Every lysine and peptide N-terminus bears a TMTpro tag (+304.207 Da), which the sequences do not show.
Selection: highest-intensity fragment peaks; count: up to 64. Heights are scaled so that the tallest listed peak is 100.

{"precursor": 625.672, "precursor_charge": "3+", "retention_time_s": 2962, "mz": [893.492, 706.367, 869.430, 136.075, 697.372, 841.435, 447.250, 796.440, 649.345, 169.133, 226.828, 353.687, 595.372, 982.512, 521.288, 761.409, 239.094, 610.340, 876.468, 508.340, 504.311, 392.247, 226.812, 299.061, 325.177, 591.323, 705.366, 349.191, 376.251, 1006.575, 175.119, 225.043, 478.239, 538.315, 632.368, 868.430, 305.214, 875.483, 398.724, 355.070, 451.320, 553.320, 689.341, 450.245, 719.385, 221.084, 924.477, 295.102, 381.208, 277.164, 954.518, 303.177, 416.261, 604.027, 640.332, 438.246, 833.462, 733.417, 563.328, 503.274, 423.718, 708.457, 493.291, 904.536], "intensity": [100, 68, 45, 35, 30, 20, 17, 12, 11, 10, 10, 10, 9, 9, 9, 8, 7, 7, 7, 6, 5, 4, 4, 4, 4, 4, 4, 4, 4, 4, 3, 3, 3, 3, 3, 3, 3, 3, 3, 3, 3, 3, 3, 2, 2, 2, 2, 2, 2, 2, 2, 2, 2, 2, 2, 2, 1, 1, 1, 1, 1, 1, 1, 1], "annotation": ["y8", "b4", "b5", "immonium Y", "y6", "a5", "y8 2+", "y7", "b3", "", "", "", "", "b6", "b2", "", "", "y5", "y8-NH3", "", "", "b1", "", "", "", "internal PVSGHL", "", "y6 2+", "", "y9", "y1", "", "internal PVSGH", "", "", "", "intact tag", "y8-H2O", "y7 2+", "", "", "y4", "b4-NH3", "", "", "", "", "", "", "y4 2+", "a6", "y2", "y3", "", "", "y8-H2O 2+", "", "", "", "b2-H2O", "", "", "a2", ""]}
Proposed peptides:
#1 SEQGYIPVSGHLQR (prob. 99%)
PTMs: only the fixed ones | Monoisotopic mass: 1873.9971 Da | Explained intensity: 76% | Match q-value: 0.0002 | Order not fixed by the main ion series: none
Probable co-eluting peptide: AQQEYQNLSGK [z=3] - y1 451.32, b2 504.31, y2 508.34, y3 595.37, b3 632.37, y4 708.46, b4 761.41, b5 924.48

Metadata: Digestion protease: trypsin. What were the spectra measured on? Orbitrap Fusion Lumos.